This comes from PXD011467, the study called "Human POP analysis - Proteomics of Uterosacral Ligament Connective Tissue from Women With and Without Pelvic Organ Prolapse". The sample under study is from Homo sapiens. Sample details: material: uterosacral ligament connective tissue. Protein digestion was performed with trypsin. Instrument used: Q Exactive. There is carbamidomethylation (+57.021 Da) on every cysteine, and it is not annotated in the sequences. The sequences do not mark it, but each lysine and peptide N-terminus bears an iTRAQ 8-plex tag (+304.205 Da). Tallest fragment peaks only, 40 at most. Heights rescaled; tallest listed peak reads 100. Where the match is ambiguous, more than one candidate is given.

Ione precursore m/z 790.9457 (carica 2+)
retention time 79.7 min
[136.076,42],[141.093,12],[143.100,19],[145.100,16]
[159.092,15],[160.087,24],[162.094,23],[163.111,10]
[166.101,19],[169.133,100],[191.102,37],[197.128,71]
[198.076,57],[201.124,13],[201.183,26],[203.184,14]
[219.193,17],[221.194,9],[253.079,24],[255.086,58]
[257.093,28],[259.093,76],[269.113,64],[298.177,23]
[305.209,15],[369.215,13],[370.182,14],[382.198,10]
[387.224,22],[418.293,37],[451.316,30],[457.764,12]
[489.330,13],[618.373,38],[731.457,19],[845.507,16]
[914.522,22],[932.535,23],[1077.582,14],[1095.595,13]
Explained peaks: 191.102: y(2) +TA; 387.224: y(4) +PV; 418.293: b(1) +L; 489.330: b(2) +A; 618.373: b(3) +E; 731.457: b(4) +L; 845.507: b(5) +N; 932.535: b(6) +S; 1095.595: b(7) +Y; 369.215: y(4)-H2O; 914.522: b(6)-H2O; 1077.582: b(7)-H2O; 298.177: int(PVT); 136.076: immonium Y; 305.209: intact tag
Matches:
#1 LAELNSYVPVTA (99%)
Formula: C65[13C]7H117N16[15N]O22; Bonds covered: 9 of 11; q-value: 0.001; From protein: Ubiquitin-like modifier-activating enzyme 1 (UBA1, P22314); Species: Homo sapiens